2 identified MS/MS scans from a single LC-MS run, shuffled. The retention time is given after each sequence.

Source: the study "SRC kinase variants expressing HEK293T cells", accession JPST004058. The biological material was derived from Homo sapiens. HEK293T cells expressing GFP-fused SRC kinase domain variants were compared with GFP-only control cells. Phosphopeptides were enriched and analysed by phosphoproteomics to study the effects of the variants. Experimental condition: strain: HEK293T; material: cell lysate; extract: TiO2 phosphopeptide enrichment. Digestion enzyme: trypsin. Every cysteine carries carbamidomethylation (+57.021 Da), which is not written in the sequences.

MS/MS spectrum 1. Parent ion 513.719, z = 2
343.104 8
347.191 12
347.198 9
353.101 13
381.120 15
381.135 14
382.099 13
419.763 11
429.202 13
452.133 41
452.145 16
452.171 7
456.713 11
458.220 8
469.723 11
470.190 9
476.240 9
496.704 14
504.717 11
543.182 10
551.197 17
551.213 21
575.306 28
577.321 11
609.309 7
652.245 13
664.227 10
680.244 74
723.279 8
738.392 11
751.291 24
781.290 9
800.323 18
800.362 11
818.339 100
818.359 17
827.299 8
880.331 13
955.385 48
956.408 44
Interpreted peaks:
343.10: internal Y(ph)V
347.19: y(3)
429.20: internal VEAE
452.13: b(3)
458.22: y(4)-18
476.24: y(4)
504.72: p-18^2
543.18: internal Y(ph)VEA
551.20: b(4)
575.31: y(5)
680.24: b(5)
751.29: b(6)
800.32: y(6)-18
818.34: y(6)
880.33: b(7)
955.39: y(7)
Best hit: AHY(ph)VEAEK (99%)
RT: 9.1 min

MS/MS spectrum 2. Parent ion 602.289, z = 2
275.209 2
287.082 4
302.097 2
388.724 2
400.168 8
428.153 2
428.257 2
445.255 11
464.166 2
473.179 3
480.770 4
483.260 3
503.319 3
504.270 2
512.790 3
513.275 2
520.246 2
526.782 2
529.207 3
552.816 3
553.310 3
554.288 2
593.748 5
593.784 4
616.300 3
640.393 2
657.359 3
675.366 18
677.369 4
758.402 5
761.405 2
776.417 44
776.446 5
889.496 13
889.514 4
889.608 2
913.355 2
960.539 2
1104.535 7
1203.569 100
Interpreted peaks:
275.21: y(2)
287.08: a(2)
302.10: internal GDE
400.17: a(3)
428.15: b(3)
445.26: y(8)^2
480.77: y(9)^2
503.32: y(4)
529.21: b(4)
593.78: p-17^2
657.36: y(6)-18
675.37: y(6)
758.40: y(7)-18
776.42: y(7)
889.50: y(8)
960.54: y(9)
1203.57: p
Best hit: Y(ph)ALTGDEVKK (99%)
RT: 16.9 min